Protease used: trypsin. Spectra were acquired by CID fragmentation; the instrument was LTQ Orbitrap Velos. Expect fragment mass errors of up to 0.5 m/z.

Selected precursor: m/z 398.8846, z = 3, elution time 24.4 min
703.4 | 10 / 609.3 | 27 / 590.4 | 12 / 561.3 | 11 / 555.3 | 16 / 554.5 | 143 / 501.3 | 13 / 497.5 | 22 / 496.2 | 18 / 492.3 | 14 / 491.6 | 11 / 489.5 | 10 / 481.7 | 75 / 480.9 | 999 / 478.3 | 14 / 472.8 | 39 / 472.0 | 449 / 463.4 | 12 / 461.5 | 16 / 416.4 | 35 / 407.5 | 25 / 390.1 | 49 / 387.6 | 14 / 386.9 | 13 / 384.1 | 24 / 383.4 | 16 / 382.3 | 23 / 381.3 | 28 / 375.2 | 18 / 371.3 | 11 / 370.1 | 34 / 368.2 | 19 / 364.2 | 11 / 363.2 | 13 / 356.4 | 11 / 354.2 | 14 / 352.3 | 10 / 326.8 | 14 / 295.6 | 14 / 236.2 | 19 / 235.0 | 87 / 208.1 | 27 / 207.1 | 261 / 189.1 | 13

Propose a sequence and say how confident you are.
SFEQISKVEK (99%)

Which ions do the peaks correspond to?
207.1	a2
235.0	b2
370.1	y9^3
416.4	y7^2
472.0	y8-H2O^2
480.9	y8^2
554.5	y9^2

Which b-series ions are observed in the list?
b2.

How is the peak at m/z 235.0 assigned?
Ion b2 is the peak at m/z 235.0: the first 2 residues (SF), charge 1+.

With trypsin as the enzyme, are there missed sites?
1, on the C-terminal side of K7.